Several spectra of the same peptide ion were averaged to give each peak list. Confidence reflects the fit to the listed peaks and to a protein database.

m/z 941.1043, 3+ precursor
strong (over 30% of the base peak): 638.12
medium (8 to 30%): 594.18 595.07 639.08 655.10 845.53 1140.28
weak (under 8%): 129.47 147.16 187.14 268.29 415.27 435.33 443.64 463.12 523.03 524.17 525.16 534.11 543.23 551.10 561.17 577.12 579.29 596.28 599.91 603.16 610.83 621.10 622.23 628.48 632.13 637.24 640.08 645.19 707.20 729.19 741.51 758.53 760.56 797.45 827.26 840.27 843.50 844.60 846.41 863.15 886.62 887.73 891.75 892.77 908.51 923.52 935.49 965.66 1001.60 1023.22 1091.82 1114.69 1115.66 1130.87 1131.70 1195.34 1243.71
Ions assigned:
y6: 758.53
y7: 886.62
y16++: 965.66
y17++: 1023.22
y18++: 1091.82
y19++: 1140.28
b5: 543.23
b10++: 561.17
y16-H2O+++: 638.12
b15-H2O++: 845.53
y7 13C: 887.73
Top hit: VSVEQPHDNDQEEAELDQNNRINK - near certain, 99%
Modifications: none
Theoretical neutral mass: 2820.2911 Da
Bond coverage: 7 of 23

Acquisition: The sample was sourced from Zea mays. Fragmentation type: HCD. Expect fragment mass errors of up to 0.5 m/z.